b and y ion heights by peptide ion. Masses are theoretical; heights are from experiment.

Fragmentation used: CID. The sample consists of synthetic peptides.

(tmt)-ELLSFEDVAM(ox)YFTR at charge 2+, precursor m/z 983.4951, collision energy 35
1) mz:359.213 ab:22 b1
2) mz:472.297 ab:33 b2
3) mz:585.381 ab:44 b3
4) mz:586.298 ab:11 y4
5) mz:672.413 ab:22 b4
6) mz:819.481 ab:11 b5
7) mz:903.439 ab:33 y7
8) mz:948.524 ab:11 b6
9) mz:1063.551 ab:100 b7
10) mz:1162.619 ab:22 b8
11) mz:1233.656 ab:22 b9
12) mz:1381.609 ab:22 y11
13) mz:1543.755 ab:11 b11

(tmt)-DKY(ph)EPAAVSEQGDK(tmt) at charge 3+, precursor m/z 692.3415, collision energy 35
1) mz:338.695 ab:5 y4++
2) mz:345.197 ab:7 b1
3) mz:358.665 ab:2 b3++
4) mz:376.276 ab:28 y1
5) mz:403.216 ab:3 y5++
6) mz:423.186 ab:2 b4++
7) mz:446.732 ab:13 y6++
8) mz:473.292 ab:12 b2
9) mz:491.303 ab:18 y2
10) mz:496.267 ab:14 y7++
11) mz:507.231 ab:9 b6++
12) mz:531.785 ab:17 y8++
13) mz:542.749 ab:34 b7++
14) mz:548.324 ab:58 y3
15) mz:567.304 ab:4 y9++
16) mz:592.284 ab:100 b8++
17) mz:615.830 ab:22 y10++
18) mz:635.800 ab:27 b9++
19) mz:676.383 ab:49 y4
20) mz:680.351 ab:32 y11++
21) mz:700.321 ab:7 b10++
22) mz:716.322 ab:5 b3
23) mz:764.350 ab:65 b11++
24) mz:792.861 ab:34 b12++
25) mz:801.866 ab:5 y12++
26) mz:805.425 ab:14 y5
27) mz:845.364 ab:12 b4
28) mz:850.374 ab:18 b13++
29) mz:865.914 ab:2 y13++
30) mz:892.457 ab:55 y6
31) mz:942.417 ab:3 b5
32) mz:991.526 ab:9 y7
33) mz:1013.454 ab:15 b6
34) mz:1062.563 ab:3 y8
35) mz:1084.491 ab:12 b7
36) mz:1183.560 ab:13 b8
37) mz:1399.634 ab:2 b10

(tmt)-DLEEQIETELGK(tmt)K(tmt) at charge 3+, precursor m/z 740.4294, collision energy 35
1) mz:345.197 ab:13 b1
2) mz:367.270 ab:3 y2++
3) mz:376.276 ab:26 y1
4) mz:395.781 ab:6 y3++
5) mz:452.323 ab:20 y4++
6) mz:458.281 ab:8 b2
7) mz:516.845 ab:5 y5++
8) mz:567.368 ab:20 y6++
9) mz:587.324 ab:14 b3
10) mz:631.890 ab:9 y7++
11) mz:688.432 ab:18 y8++
12) mz:716.366 ab:19 b4
13) mz:733.534 ab:9 y2
14) mz:752.461 ab:11 y9++
15) mz:790.555 ab:24 y3
16) mz:816.982 ab:12 y10++
17) mz:844.425 ab:24 b5
18) mz:881.504 ab:10 y11++
19) mz:903.639 ab:11 y4
20) mz:922.506 ab:24 b12++
21) mz:938.046 ab:25 y12++
22) mz:957.509 ab:14 b6
23) mz:1032.682 ab:100 y5
24) mz:1086.552 ab:15 b7
25) mz:1133.729 ab:7 y6
26) mz:1187.599 ab:4 b8
27) mz:1262.772 ab:4 y7
28) mz:1316.642 ab:8 b9
29) mz:1429.726 ab:3 b10
30) mz:1486.747 ab:1 b11
31) mz:1503.915 ab:3 y9

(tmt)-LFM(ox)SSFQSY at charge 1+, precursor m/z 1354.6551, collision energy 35
1) mz:490.323 ab:23 b2
2) mz:637.358 ab:14 b3
3) mz:718.304 ab:1 y6
4) mz:724.390 ab:12 b4
5) mz:811.422 ab:24 b5
6) mz:865.340 ab:1 y7
7) mz:958.491 ab:41 b6
8) mz:1012.408 ab:8 y8
9) mz:1086.549 ab:100 b7
10) mz:1173.581 ab:76 b8

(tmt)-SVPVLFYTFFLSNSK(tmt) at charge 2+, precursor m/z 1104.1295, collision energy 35
1) mz:317.202 ab:6 b1
2) mz:376.276 ab:9 y1
3) mz:416.271 ab:39 b2
4) mz:463.308 ab:8 y2
5) mz:513.323 ab:3 b3
6) mz:536.305 ab:2 y7++
7) mz:577.351 ab:10 y3
8) mz:612.392 ab:22 b4
9) mz:664.383 ab:31 y4
10) mz:725.476 ab:25 b5
11) mz:777.467 ab:18 y5
12) mz:872.544 ab:23 b6
13) mz:896.498 ab:2 y13++
14) mz:924.535 ab:23 y6
15) mz:1035.608 ab:17 b7
16) mz:1071.604 ab:37 y7
17) mz:1136.655 ab:12 b8
18) mz:1172.651 ab:23 y8
19) mz:1283.724 ab:9 b9
20) mz:1335.715 ab:37 y9
21) mz:1430.792 ab:14 b10
22) mz:1482.783 ab:42 y10
23) mz:1543.876 ab:15 b11
24) mz:1595.867 ab:24 y11
25) mz:1630.908 ab:6 b12
26) mz:1694.936 ab:4 y12
27) mz:1744.951 ab:4 b13
28) mz:1791.988 ab:100 y13
29) mz:1831.983 ab:6 b14
30) mz:1891.057 ab:3 y14

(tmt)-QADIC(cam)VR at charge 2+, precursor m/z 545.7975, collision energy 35
1) mz:175.119 ab:100 y1
2) mz:274.187 ab:17 y2
3) mz:331.668 ab:4 y5++
4) mz:358.229 ab:53 b1
5) mz:367.187 ab:15 y6++
6) mz:429.266 ab:46 b2
7) mz:434.218 ab:6 y3
8) mz:657.377 ab:32 b4
9) mz:662.329 ab:10 y5
10) mz:733.366 ab:32 y6
11) mz:817.408 ab:41 b5
12) mz:916.476 ab:32 b6

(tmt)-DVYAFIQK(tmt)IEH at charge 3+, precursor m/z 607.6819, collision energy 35
1) mz:285.119 ab:3 y2
2) mz:345.197 ab:2 b1
3) mz:378.234 ab:1 y4++
4) mz:398.203 ab:4 y3
5) mz:442.264 ab:3 y5++
6) mz:444.266 ab:3 b2
7) mz:498.806 ab:5 y6++
8) mz:572.340 ab:5 y7++
9) mz:678.366 ab:12 b4
10) mz:712.421 ab:47 b8++
11) mz:755.461 ab:12 y4
12) mz:768.963 ab:45 b9++
13) mz:825.434 ab:20 b5
14) mz:833.484 ab:100 b10++
15) mz:883.520 ab:5 y5
16) mz:938.518 ab:4 b6

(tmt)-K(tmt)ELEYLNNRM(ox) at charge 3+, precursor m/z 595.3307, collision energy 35
1) mz:294.218 ab:8 b1++
2) mz:358.739 ab:71 b2++
3) mz:415.281 ab:35 b3++
4) mz:436.197 ab:2 y3
5) mz:479.802 ab:100 b4++
6) mz:534.761 ab:10 y8++
7) mz:550.240 ab:12 y4
8) mz:561.334 ab:33 b5++
9) mz:599.282 ab:4 y9++
10) mz:617.876 ab:27 b6++
11) mz:663.324 ab:8 y5
12) mz:674.897 ab:27 b7++
13) mz:716.471 ab:4 b2
14) mz:731.919 ab:19 b8++
15) mz:809.969 ab:8 b9++
16) mz:826.388 ab:15 y6
17) mz:829.555 ab:2 b3
18) mz:955.430 ab:6 y7
19) mz:958.597 ab:4 b4
20) mz:1068.514 ab:6 y8